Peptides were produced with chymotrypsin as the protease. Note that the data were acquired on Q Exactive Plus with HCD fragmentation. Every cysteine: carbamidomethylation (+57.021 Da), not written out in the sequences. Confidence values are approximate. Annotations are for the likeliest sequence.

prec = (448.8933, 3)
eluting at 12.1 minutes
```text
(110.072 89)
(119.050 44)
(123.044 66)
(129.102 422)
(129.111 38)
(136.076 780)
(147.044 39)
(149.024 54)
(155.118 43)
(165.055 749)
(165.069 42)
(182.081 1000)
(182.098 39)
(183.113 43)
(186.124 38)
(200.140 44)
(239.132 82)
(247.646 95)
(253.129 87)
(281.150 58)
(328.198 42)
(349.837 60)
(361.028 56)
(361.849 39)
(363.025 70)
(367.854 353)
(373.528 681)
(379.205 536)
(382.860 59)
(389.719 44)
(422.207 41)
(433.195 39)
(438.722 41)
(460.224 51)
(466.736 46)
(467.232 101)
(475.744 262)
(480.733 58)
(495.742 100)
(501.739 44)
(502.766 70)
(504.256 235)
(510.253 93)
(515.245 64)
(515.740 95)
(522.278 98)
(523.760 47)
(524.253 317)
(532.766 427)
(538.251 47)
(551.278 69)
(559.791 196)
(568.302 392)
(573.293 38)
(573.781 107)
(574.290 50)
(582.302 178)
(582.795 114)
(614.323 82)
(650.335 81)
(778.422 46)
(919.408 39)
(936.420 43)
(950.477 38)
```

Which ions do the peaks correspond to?
imm. H 110.072; imm. Y 136.076; y1 182.081; b2-NH3 183.113; internal-KG 186.124; b2 200.140; b5-NH3^2 253.129; y2 281.150; b3 328.198; b8^2 389.719; b10-H2O^2 466.736; b10-NH3^2 467.232; b10^2 475.744; y9^2 480.733; b5 522.278; b11-H2O^2 523.760; b11-NH3^2 524.253; b11^2 532.766; b12-H2O^2 573.293; b12-NH3^2 573.781; b12^2 582.302; b7 650.335; b8 778.422; b10 950.477

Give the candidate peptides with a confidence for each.
1. KAQGHGAKGDNVY | 99%